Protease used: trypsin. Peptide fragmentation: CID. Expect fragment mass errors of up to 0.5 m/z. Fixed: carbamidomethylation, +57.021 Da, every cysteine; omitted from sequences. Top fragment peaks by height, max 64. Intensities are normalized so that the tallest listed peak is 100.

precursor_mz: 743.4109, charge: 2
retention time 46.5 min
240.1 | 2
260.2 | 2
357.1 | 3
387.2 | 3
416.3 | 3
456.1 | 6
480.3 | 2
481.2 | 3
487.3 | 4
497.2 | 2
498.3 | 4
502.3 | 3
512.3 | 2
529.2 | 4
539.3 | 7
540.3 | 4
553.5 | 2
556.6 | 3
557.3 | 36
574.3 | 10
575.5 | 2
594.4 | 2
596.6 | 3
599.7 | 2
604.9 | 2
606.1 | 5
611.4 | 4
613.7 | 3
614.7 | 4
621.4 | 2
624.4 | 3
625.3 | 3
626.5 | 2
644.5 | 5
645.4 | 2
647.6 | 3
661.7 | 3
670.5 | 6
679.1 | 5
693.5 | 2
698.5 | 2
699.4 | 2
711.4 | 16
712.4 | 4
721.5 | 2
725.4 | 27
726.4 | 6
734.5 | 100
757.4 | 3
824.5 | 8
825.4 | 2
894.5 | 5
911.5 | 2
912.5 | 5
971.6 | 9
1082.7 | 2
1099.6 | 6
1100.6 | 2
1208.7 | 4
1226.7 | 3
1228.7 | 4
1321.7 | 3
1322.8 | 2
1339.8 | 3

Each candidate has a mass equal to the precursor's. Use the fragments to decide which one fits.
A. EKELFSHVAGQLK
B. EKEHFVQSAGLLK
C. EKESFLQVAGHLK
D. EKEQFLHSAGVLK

Option D, EKEQFLHSAGVLK. b and y ion matches: 12 for A, 12 for B, 14 for C and 17 for D.

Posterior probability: 90%
Peaks accounted for:
260.2: y2
416.3: y4
574.3: y6
711.4: y7
824.5: y8
971.6: y9
1228.7: y11
679.1: y12²⁺
387.2: b3
912.5: b7
1226.7: b11
557.3: y6-NH3
693.5: y7-H2O
240.1: b2-H2O
497.2: b4-H2O
498.3: b4-NH3
757.4: b6-H2O
894.5: b7-H2O
1208.7: b11-H2O
1321.7: b12-H2O
734.5: precursor-H2O²⁺
575.5: y6 13C
712.4: y7 13C
825.4: y8 13C